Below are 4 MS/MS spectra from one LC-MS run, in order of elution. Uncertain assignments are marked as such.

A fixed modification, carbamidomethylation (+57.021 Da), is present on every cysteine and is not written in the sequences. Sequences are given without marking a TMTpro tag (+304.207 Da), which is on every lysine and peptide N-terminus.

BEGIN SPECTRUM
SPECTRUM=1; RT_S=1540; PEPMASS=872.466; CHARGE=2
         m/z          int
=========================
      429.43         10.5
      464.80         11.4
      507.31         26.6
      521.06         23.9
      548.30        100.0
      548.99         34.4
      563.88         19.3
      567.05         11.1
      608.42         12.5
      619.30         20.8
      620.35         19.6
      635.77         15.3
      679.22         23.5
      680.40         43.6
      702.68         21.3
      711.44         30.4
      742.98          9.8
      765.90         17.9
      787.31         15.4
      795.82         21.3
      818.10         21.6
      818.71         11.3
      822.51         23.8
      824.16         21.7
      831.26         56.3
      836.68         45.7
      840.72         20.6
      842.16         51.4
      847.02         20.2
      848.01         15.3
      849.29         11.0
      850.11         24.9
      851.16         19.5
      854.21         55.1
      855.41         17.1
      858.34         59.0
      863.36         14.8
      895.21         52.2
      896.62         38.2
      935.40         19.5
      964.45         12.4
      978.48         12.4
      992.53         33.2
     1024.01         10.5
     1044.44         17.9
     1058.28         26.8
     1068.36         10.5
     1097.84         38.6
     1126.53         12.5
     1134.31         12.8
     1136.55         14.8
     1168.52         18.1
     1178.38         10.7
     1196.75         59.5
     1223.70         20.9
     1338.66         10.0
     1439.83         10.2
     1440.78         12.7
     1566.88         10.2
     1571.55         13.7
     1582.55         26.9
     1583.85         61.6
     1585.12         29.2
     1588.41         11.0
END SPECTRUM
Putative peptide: TDSATDT[+27.9949]TAPK (prob. 55%); else TDSATDTT[+27.9949]APK (prob. 35%)
Positional isomers that this scan does not fully resolve.
Ion assignments (top candidate):
548.30: y2
895.21: b6
521.06: b2
679.22: b4
1223.70: y9
619.30: y3
863.36: prec-H2O^2+
1136.55: y8
608.42: b3
964.45: y6
849.29: y5
1178.38: b9-H2O
1338.66: y10

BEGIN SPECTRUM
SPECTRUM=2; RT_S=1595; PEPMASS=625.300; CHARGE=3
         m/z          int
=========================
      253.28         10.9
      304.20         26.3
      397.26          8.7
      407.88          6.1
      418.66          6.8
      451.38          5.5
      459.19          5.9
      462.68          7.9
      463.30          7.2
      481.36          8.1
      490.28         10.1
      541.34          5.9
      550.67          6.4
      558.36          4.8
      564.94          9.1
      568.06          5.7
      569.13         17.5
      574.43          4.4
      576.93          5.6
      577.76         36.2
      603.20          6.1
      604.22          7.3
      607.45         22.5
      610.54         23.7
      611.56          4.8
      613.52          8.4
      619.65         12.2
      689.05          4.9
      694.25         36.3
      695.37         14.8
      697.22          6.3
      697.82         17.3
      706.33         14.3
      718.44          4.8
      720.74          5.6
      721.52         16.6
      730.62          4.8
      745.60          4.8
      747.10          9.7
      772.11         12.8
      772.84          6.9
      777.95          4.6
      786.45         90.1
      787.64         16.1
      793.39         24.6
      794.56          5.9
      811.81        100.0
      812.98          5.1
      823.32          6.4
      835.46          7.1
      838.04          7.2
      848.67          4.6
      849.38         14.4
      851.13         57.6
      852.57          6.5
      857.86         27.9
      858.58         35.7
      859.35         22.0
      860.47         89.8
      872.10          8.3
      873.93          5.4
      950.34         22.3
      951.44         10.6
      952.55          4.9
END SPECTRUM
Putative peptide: GQSEEDMVGRPMPH (prob. 99%)
Ion assignments:
811.81: b12^2+
851.13: b13-H2O^2+
694.25: y6
793.39: y7
610.54: b9-H2O^2+
950.34: b6
697.82: b10^2+
695.37: y6 isotope
706.33: b4
253.28: y2
951.44: b6 isotope
490.28: b2
397.26: y7^2+
481.36: y4
462.68: y8^2+
835.46: b5
794.56: y7 isotope
541.34: b7^2+

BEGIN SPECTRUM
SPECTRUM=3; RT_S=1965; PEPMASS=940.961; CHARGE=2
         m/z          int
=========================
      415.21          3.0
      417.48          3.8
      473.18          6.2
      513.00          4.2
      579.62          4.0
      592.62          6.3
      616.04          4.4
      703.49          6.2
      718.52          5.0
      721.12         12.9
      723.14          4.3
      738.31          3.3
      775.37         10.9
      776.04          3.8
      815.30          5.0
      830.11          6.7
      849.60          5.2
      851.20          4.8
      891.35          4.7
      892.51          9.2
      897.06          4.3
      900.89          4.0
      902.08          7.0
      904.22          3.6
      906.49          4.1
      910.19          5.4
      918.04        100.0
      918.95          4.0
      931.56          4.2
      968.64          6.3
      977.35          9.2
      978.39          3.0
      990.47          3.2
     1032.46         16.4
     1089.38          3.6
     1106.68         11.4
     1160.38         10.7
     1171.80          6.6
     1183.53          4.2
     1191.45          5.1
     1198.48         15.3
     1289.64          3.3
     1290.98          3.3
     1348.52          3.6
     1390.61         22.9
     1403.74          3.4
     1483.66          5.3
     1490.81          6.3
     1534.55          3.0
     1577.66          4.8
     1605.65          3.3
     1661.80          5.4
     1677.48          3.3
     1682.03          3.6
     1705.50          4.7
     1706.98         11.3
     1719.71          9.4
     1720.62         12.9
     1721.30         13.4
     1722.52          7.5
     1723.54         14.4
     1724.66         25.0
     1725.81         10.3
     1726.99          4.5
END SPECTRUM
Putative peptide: SVTEQGAELS[+27.9949]NEER (prob. 85%)
Ion assignments:
1390.61: y12
1032.46: y9
721.12: b4
1106.68: b8
1706.98: b13
775.37: y6
1160.38: y10
977.35: b7
473.18: b2-H2O
703.49: b4-H2O
849.60: b5
1577.66: b12
906.49: b6
1289.64: y11
415.21: y3-H2O
978.39: b7 isotope

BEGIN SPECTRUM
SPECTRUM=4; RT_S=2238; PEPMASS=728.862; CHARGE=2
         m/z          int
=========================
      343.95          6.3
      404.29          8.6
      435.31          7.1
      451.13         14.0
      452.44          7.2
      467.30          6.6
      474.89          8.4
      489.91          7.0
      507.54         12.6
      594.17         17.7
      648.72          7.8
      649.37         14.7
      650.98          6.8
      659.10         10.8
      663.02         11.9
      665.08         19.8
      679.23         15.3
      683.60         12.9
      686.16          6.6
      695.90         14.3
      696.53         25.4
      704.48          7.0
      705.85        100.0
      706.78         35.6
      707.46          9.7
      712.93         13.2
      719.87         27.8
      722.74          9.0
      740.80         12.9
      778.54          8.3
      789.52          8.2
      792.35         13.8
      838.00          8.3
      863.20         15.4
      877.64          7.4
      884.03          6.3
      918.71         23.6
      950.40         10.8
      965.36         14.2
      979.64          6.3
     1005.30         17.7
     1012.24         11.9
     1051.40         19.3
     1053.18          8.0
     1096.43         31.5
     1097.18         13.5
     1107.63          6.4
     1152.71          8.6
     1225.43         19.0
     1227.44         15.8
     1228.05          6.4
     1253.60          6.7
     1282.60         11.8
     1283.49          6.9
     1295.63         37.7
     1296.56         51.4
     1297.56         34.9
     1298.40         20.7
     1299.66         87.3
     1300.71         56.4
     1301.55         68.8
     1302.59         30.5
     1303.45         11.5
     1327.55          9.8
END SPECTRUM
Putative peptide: TTSAGT[+27.9949]GGMWR (prob. 35%)
Ion assignments:
1096.43: b9
719.87: prec-H2O^2+
665.08: b4
1051.40: y10
594.17: b3
863.20: y8
965.36: b8
792.35: y7
1282.60: b10
950.40: y9
1283.49: b10 isotope
343.95: y2-NH3

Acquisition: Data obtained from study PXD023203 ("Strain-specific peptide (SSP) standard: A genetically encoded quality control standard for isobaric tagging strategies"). The sample is from Mus musculus. A TMTpro 16-plex reference sample built from liver proteomes of eight genetically divergent mouse strains serves as a standard to measure reporter-ion interference, using peptides carrying strain-specific missense variants. The same mixed standard was injected in triplicate with three acquisition methods (high-resolution MS2, SPS-MS3, real-time-search MS3), each with and without FAIMS ion mobility. Mouse liver proteins digested with trypsin, peptides labelled with TMTpro 16-plex, pooled 1:1 across channels, C18 SPE; Orbitrap Eclipse LC-MS with hrMS2, SPS-MS3 or RTS-MS3 acquisition, with or without FAIMS. Conditions of this sample: material: liver; mixed channels: liver from 8 mouse strains (129S1/SvImJ, A/J, C57BL/6J, CAST/EiJ, NOD/ShiLtJ, NZO/HlLtJ, PWK/PhJ, WSB/EiJ). Digestion: trypsin. Spectra were recorded on Orbitrap Eclipse using CID fragmentation. Fragment m/z values are accurate only to about 0.5.